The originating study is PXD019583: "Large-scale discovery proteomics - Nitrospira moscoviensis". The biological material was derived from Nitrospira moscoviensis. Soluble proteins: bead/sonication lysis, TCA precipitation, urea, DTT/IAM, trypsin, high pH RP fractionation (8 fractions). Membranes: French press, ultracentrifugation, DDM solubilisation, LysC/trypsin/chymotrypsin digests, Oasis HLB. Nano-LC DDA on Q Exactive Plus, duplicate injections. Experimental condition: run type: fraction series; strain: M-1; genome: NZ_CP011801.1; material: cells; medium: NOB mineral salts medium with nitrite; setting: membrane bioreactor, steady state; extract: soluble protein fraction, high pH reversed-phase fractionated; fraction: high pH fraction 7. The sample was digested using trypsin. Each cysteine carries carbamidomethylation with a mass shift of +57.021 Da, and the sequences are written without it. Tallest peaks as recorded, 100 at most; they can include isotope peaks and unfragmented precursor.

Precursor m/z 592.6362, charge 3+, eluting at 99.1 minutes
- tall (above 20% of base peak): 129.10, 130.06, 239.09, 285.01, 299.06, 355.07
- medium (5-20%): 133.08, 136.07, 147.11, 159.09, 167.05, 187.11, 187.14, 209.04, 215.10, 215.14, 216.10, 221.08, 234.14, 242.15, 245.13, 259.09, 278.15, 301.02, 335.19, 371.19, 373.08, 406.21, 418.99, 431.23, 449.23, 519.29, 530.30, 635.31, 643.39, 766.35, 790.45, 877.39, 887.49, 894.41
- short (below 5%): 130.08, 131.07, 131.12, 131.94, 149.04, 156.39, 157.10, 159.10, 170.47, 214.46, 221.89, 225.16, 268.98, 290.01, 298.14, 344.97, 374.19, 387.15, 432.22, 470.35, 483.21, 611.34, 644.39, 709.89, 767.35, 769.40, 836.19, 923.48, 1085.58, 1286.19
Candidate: GVIQEELIQMWNTSK
Reliability: 0.99
Mods: none
Molecular formula: C78H126N20O25S
Calculated monoisotopic mass: 1774.8924 Da
Error: -3.1 ppm
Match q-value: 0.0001
Protein: ABC transporter, ATP-binding protein NrtD (NITMOv2_1273, A0A0K2G9Q5)
Location: 175-189
Protein's organism: Nitrospira moscoviensis
Fragment ions: 129.10 a2, 130.08 y1-17, 147.11 y1, 157.10 b2, 159.09 imm W, 234.14 y2, 335.19 y3, 387.15 int QEE, 449.23 y4, 635.31 y5, 766.35 y6, 767.35 y6 isotope, 769.40 b7, 877.39 y7-17, 894.41 y7